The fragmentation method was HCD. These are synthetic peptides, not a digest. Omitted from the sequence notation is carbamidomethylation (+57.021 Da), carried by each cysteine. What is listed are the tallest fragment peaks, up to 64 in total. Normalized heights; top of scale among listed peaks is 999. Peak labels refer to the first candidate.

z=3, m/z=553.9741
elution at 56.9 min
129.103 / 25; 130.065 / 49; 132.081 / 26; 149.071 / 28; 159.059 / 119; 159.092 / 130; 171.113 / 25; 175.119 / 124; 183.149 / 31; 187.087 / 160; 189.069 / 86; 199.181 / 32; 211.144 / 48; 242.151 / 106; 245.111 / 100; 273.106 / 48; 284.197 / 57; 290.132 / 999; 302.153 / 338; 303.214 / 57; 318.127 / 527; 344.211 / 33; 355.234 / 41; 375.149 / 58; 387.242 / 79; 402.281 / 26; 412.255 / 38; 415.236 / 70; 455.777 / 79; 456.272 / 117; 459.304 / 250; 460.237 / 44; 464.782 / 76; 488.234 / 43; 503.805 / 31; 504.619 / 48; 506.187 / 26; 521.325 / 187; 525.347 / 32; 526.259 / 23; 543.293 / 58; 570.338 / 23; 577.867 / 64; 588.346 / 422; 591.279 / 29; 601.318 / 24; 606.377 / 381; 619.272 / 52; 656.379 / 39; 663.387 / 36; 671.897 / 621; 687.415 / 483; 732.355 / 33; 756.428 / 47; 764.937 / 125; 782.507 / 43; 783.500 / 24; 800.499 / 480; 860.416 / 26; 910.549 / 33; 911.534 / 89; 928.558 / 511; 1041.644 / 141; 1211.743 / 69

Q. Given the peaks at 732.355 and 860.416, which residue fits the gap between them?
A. The gap amounts to 128.061; the matching residue is glutamine (Q) at residue mass 128.059.

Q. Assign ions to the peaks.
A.
- y1 +R, 175.119
- y2 +K, 303.214
- y3 +V, 402.281
- y4 +G, 459.304
- y5 +E, 588.346
- y6 +V, 687.415
- y6^2, 344.211
- y7 +L, 800.499
- y8 +Q, 928.558
- y8^2, 464.782
- y9 +I, 1041.644
- y9^2, 521.325
- y10^2 +L, 577.867
- y11 +G, 1211.743
- y11^2, 606.377
- y12^2 +M, 671.897
- y13^2 +W, 764.937
- b2 +MW, 318.127
- b4 +MG, 506.187
- b5 +L, 619.272
- b6 +I, 732.355
- b7 +Q, 860.416
- y5-H2O, 570.338
- y8-H2O, 910.549
- y8-NH3, 911.534
- y8-H2O^2, 455.777
- y8-NH3^2, 456.272
- y12-NH3^2, 663.387
- y13-NH3^2, 756.428
- a2, 290.132
- a5, 591.279
- internal GL, 171.113
- internal MG, 189.069
- internal IQ, 242.151
- internal GLI, 284.197
- internal MGL, 302.153
- internal LIQ, 355.234
- internal WMG, 375.149
- internal GLIQ, 412.255
- internal MGLI, 415.236
- internal WMGL, 488.234
- W immonium, 159.092

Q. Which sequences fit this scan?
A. MWMGLIQLVEGVKR
Confidence: high

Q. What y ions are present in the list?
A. y1, y2, y3, y4, y5, y6, y7, y8, y9, y10, y11, y12 and y13.

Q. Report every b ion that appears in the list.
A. b2, b4, b5, b6 and b7.